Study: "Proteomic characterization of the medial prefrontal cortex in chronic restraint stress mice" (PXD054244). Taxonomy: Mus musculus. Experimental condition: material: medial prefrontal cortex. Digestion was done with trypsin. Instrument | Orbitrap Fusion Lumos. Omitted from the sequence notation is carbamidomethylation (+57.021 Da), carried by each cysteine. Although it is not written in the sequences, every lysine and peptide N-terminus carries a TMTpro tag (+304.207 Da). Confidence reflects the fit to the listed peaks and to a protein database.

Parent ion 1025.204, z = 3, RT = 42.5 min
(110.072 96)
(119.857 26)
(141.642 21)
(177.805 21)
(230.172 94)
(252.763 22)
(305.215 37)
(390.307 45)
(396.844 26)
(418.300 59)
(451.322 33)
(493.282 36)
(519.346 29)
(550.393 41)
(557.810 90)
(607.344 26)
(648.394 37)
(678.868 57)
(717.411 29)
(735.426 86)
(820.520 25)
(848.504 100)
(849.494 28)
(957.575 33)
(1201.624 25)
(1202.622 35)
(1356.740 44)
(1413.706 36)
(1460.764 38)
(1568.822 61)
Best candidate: LTESLHEVYEPDWYGREDVK 99%
Modified residues: only the fixed ones; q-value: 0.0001; Measured neutral mass: 3072.590 Da
Labelled peaks:
ion	m/z
imm. H	110.072
intact tag	305.215
a1	390.307
b1	418.300
y1	451.322
b6^2	493.282
b2	519.346
y2	550.393
b7^2	557.810
b8^2	607.344
b3	648.394
y8^2	678.868
b4-18	717.411
b4	735.426
a5	820.520
b5	848.504
y8	1356.740
y10	1568.822